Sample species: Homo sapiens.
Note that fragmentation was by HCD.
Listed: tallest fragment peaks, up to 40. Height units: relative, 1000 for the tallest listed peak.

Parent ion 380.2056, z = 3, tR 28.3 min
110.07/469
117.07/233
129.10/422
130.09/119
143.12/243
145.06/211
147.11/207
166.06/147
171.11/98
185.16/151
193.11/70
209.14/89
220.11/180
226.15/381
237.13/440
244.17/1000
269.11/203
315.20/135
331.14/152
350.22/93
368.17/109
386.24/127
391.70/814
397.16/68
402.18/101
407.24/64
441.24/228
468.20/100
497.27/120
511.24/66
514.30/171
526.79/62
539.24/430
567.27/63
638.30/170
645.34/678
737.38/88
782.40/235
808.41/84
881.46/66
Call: SGIVHMQAAPK
Estimated probability: 99%
Other possibilities: none
Elemental formula: C49H83N15O14S
Calculated monoisotopic mass: 1137.5965 Da
Precursor mass error: -1.3 ppm
Explained intensity: 82%
Backbone bonds with an ion: 9 of 10
Protein match: 11-beta-hydroxysteroid dehydrogenase 1 (HSD11B1, P28845)
Species: Homo sapiens
Neutral mass: 1137.595 Da
Fragment matches:
* 110.07 = Imm-H
* 117.07 = a2
* 129.10 = y1-H2O
* 130.09 = y1-NH3
* 143.12 = int. GI-CO
* 145.06 = b2
* 147.11 = y1
* 171.11 = int. GI
* 226.15 = y2-H2O
* 237.13 = int. VH
* 244.17 = y2
* 269.11 = int. HM
* 315.20 = y3
* 331.14 = int. MQA
* 350.22 = int. IVH
* 368.17 = int. VHM
* 386.24 = y4
* 391.70 = y7^2
* 397.16 = int. HMQ
* 402.18 = int. MQAA
* 407.24 = int. GIVH
* 441.24 = y8^2
* 468.20 = int. HMQA
* 497.27 = y5-NH3
* 514.30 = y5
* 645.34 = y6
* 782.40 = y7
* 881.46 = y8